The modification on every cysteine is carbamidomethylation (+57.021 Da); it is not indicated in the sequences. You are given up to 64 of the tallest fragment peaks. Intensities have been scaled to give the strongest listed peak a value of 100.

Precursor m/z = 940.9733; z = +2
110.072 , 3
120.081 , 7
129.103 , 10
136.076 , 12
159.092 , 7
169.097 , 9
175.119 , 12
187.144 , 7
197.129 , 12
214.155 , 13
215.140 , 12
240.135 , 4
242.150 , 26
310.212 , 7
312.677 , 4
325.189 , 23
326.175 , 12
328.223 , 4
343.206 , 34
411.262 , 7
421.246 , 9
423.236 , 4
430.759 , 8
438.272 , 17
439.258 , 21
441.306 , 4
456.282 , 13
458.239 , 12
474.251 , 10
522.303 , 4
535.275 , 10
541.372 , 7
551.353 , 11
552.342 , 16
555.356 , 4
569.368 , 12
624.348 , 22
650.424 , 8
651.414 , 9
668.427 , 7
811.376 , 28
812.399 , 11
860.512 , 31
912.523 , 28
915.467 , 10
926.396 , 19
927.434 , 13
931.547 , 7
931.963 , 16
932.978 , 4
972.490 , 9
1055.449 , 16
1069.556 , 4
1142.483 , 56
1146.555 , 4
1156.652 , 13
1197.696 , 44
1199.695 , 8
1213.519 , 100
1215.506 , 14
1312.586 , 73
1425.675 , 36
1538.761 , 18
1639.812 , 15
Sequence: QLTLLVASEDSSYMPAR (confidence 0.99)
PTMs: none
Chemical formula: C81H133N21O28S
Cleavages seen: 11 of 16
Observed mass: 1879.932 Da
Order taken from the database: Q1-L2, T3-L4, S11-Y13, P15-A16
Marked peaks: 175.119 is y(1), 343.206 is y(3), 474.251 is y(4), 811.376 is y(7), 926.396 is y(8), 1055.449 is y(9), 1142.483 is y(10), 1213.519 is y(11), 1312.586 is y(12), 1425.675 is y(13), 1639.812 is y(15), 242.150 is b(2), 456.282 is b(4), 569.368 is b(5), 668.427 is b(6), 1538.761 is b(14), 325.189 is b(3)-H2O, 326.175 is b(3)-NH3, 438.272 is b(4)-H2O, 439.258 is b(4)-NH3, 551.353 is b(5)-H2O, 552.342 is b(5)-NH3, 650.424 is b(6)-H2O, 651.414 is b(6)-NH3, 214.155 is a(2), 541.372 is a(5), 931.963 is precursor-H2O++, 169.097 is internal-PA, 187.144 is internal-LT-CO, 197.129 is internal-LT-H2O, 215.140 is internal-LT, 310.212 is internal-LTL-H2O, 328.223 is internal-LTL, 441.306 is internal-LTLL, 136.076 is imm Y

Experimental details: Organism: Homo sapiens. The protease here was trypsin. MS/MS fragmentation: HCD.